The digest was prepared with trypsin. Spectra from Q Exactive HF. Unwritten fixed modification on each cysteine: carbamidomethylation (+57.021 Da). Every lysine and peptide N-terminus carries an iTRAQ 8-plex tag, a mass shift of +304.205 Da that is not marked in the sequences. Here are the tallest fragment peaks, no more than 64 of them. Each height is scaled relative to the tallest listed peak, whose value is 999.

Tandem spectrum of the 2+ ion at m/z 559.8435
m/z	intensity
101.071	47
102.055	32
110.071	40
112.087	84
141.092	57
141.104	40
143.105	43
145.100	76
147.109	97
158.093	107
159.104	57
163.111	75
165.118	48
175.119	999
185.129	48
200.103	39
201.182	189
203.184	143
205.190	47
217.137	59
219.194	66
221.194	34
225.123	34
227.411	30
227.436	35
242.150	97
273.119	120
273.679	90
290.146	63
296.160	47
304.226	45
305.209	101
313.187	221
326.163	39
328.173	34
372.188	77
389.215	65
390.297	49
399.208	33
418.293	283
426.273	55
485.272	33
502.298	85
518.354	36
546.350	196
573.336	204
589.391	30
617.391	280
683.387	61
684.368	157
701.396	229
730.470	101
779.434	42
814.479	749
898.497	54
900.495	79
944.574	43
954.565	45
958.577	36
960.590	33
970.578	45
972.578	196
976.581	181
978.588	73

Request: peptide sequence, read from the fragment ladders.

The precursor at m/z 559.8435 with charge 2+ has a neutral mass of 1117.672 Da.

The y ions, taken from the C-terminus, build up from water plus a proton (19.018):
y1 175.119: +156.101 = R
y2 290.146: +115.027 = D
y3 389.215: +99.069 = V
y4 502.298: +113.083 = L/I
y5 573.336: +71.038 = A
y6 701.396: +128.060 = Q
End of the y ladder to MH+: 417.28 = L/I with the terminal +304.21

For the b series, read from the N-terminus and start from a proton (1.007):
b1 418.293: +417.286 = L/I with the terminal +304.21
b2 546.350: +128.057 = Q
b3 617.391: +71.041 = A
b4 730.470: +113.079 = L/I
b6 944.574: +214.104 = a mass that would fit D + V
Interval from the last b ion to the full peptide (MH+ less H2O): 156.10 = R

matched_peptide = LQALVDR; calculated_mass = 1117.676 Da. Telling L from I takes more than these masses.

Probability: 0.99
Peak identities: immonium Q at 101.071; immonium R-NH3 at 112.087; y1-NH3 at 158.093; y1 at 175.119; int AL at 185.129; int QA at 200.103; y2-NH3 at 273.119; y2 at 290.146; int QAL at 313.187; y3-NH3 at 372.188; y3 at 389.215; a1 at 390.297; b1 at 418.293; y4-NH3 at 485.272; y4 at 502.298; a2 at 518.354; b2 at 546.350; y5 at 573.336; a3 at 589.391; b3 at 617.391; y6-H2O at 683.387; y6-NH3 at 684.368; y6 at 701.396; b4 at 730.470; b6 at 944.574